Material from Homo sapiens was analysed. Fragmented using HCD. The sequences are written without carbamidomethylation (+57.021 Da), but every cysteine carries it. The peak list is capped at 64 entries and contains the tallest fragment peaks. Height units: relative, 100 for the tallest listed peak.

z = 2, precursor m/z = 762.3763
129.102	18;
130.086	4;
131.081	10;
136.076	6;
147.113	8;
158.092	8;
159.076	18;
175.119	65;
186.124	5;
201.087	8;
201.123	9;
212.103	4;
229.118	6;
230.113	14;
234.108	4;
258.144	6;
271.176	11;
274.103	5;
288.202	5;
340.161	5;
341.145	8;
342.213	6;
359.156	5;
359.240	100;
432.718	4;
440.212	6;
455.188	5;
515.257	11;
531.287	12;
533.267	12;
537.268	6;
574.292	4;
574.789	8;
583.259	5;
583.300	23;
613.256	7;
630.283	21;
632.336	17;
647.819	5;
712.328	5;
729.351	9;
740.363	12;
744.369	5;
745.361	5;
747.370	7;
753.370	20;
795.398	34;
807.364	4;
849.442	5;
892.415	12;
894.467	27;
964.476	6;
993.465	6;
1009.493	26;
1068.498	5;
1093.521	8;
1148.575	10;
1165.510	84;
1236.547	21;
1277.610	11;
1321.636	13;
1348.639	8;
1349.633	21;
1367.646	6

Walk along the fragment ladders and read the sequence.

A precursor at m/z 762.3763 with charge 2+ means a neutral mass of 1522.738 Da.

Here is the y series, read from the C-terminus and starting from water plus a proton (19.018):
y1 175.119: +156.101 = R
y2 288.202: +113.083 = L/I
y3 359.240: +71.038 = A
y5 531.287: +172.047 = a gap, perhaps D + G
y6 632.336: +101.049 = T
y7 795.398: +163.062 = Y
y8 894.467: +99.069 = V
y9 1009.493: +115.026 = D
How far from the last y ion to MH+? 514.25 = a stretch of undetermined residues

The b-ion series, read from the N-terminus, with a start of 1.007 (one proton):
b2 159.076: +158.069 = a gap, perhaps A + S, or G + T
b3 230.113: +71.037 = A
b4 359.156: +129.043 = E
b5 515.257: +156.101 = R
b6 630.283: +115.026 = D
b7 729.351: +99.068 = V
b8 892.415: +163.064 = Y
b9 993.465: +101.050 = T
b11 1165.510: +172.045 = a gap, perhaps D + G
b12 1236.547: +71.037 = A
b13 1349.633: +113.086 = L/I
What is left from the last b ion to MH+ less water: 156.10 = R

The steps fix <158.069>AERDVYT<172.045>ALR, where a mass stands for residues that they leave open. Each L may be isoleucine.

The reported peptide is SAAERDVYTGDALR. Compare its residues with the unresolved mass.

158.069: SA, 158.069 by calculation
172.045: GD, 172.048 by calculation
The whole peptide comes to 1522.738 Da, against 1522.738 measured.

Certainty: 0.99
Peak identities: 359.240: y(3) | 1165.510: b(11) | 175.119: y(1) | 795.398: y(7) | 894.467: y(8) | 1009.493: y(9) | 583.300: y(10)(2+) | 1236.547: b(12) | 1349.633: b(13) | 630.283: b(6) | 753.370: precursor-H2O(2+) | 159.076: b(2) | 632.336: y(6) | 230.113: b(3) | 1321.636: a(13) | 531.287: y(5) | 892.415: b(8) | 515.257: b(5) | 271.176: y(2)-NH3 | 1277.610: y(11)-NH3 | 131.081: a(2) | 1148.575: y(10)-NH3 | 729.351: b(7) | 158.092: y(1)-NH3 | 574.789: y(10)-NH3(2+) | 341.145: b(4)-H2O | 1348.639: y(12)-NH3 | 201.087: internal AE | 613.256: b(6)-NH3 | 993.465: b(9) | 136.076: imm. Y | 342.213: y(3)-NH3 | 647.819: y(11)(2+) | 288.202: y(2) | 583.259: b(11)(2+) | 712.328: b(7)-NH3 | 359.156: b(4) | 274.103: internal TGD | 574.292: y(10)-H2O(2+) | 212.103: b(3)-H2O